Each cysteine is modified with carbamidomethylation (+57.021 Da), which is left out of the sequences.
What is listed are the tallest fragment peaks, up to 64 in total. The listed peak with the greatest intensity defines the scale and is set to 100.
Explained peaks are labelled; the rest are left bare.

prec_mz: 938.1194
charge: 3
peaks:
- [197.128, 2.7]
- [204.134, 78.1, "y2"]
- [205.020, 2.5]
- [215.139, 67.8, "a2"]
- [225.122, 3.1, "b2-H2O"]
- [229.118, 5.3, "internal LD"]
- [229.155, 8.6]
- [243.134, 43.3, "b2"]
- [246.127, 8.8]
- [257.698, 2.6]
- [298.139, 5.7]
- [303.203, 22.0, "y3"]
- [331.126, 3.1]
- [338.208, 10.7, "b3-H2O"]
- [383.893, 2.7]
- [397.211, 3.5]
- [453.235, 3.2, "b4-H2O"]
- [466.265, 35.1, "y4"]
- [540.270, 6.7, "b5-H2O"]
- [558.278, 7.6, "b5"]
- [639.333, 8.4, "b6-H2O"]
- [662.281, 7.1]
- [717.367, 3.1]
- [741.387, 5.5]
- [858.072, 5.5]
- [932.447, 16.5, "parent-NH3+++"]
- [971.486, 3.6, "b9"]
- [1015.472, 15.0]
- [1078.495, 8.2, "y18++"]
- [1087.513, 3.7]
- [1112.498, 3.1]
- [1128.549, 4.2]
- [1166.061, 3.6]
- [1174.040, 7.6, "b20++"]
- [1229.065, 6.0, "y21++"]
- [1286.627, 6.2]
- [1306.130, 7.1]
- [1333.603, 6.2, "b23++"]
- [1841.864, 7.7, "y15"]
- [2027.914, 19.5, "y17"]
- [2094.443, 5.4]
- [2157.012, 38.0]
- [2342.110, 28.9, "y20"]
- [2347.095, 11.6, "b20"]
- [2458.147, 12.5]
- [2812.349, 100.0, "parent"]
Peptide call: EILDSVKADDMDQIQRWTSDYVGK
P(correct): 0.90
Close rivals: none close
Elemental formula: C121H190N32O43S; Protein match: DNA-directed RNA polymerase subunit Rpo4 (rpoF, A0A060HPQ3); Location: 17-40

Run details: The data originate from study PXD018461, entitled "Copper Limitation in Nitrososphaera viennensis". Origin (species): Nitrososphaera viennensis EN76. Conditions of this sample: strain: EN76; material: cells; treatment: copper limitation (TETA chelator); time: 13 days; extract: TRIzol protein extract. Peptides were generated by digestion with trypsin. The instrument used was Q Exactive Plus. Note that fragments of known charge are reported as if singly charged.